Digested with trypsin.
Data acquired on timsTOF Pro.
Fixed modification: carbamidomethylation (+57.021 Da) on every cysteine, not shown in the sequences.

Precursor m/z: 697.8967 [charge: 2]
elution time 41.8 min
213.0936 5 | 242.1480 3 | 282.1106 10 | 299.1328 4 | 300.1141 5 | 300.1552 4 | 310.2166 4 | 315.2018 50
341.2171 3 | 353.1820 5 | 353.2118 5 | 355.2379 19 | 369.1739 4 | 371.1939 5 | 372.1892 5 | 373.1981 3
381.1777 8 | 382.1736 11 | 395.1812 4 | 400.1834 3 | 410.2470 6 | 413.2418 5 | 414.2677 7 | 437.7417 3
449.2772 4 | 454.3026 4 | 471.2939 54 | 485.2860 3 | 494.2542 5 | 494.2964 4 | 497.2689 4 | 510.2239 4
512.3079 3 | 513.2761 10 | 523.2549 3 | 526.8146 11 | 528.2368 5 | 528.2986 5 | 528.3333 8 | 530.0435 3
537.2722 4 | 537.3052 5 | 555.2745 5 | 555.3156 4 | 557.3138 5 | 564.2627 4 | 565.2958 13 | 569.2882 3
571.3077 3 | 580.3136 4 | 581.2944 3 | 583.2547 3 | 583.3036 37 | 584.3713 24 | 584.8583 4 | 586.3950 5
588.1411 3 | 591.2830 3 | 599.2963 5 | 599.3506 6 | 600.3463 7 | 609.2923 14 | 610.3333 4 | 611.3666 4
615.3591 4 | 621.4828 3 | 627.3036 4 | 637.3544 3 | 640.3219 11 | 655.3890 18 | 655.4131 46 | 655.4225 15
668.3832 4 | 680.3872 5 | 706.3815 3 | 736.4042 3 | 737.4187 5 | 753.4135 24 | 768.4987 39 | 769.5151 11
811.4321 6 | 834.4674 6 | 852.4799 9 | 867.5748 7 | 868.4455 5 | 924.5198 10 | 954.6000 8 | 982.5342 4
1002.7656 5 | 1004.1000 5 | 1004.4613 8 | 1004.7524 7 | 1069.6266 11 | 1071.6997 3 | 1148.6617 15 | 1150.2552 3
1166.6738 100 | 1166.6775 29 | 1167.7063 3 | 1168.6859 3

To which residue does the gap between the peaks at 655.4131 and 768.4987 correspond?
A residue mass of 113.0841, that of leucine or isoleucine (L/I), matches the observed gap of 113.0856.

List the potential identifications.
DLPDSVLAIGVPAK
How sure: high

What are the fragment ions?
y3 = 315.2018, y4 = 414.2677, y5 = 471.2939, y6 = 584.3713, y7 = 655.4131, y8 = 768.4987, y9 = 867.5748, y10 = 954.6000, y11 = 1069.6266, y12 = 1166.6775, b5 = 528.2368, b6 = 627.3036, b8 = 811.4321, b9 = 924.5198, y12-H2O = 1148.6617, b5-H2O = 510.2239, b6-H2O = 609.2923, internal AIG = 242.1480, internal AIGV = 341.2171

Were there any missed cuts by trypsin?
Missed cleavages: none.

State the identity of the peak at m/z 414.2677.
You are looking at y4 at m/z 414.2677, which corresponds to the last 4 residues (VPAK), charge 1+.